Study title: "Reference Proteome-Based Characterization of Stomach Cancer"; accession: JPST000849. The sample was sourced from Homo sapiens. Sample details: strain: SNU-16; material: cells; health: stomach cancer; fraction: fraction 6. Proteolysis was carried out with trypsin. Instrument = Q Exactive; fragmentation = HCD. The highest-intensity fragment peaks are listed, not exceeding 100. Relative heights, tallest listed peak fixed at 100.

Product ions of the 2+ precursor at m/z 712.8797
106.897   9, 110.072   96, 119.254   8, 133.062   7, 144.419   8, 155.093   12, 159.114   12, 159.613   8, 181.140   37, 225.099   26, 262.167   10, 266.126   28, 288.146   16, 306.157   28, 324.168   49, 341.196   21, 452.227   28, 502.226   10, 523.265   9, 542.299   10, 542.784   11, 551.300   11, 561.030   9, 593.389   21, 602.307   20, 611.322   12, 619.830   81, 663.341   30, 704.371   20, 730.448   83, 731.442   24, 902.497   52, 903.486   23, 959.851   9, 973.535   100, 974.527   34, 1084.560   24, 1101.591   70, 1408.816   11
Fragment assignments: y1 +R[Label:13C(6)] at 181.140 | y4 +WLI at 593.389 | y5 +H at 730.448 | y7 +GD at 902.497 | y8 +A at 973.535 | y9 +Q at 1101.591 | y9 2+ at 551.300 | y10 2+ +H at 619.830 | y11 2+ +S at 663.341 | b3 +VSH at 324.168 | b4 +Q at 452.227 | b5 +A at 523.265 | y9-NH3 at 1084.560 | y9-H2O 2+ at 542.299 | y9-NH3 2+ at 542.784 | y10-NH3 2+ at 611.322 | b3-H2O at 306.157 | a2 at 159.114 | precursor-NH3 2+ at 704.371 | int. SH at 225.099 | int. HQ at 266.126 | immonium H at 110.072
Possible sequences: {"VSHQAGDHWLIR[Label:13C(6)]": "99%"}
Mods: a heavy SILAC label on R12 | Formula: C57[13C]6H95N21O17 | Theoretical neutral mass: 1423.7416 Da | Precursor error: +2.3 ppm | Intensity explained: 78% | Bonds covered: 8 of 11 | Taxon: Homo sapiens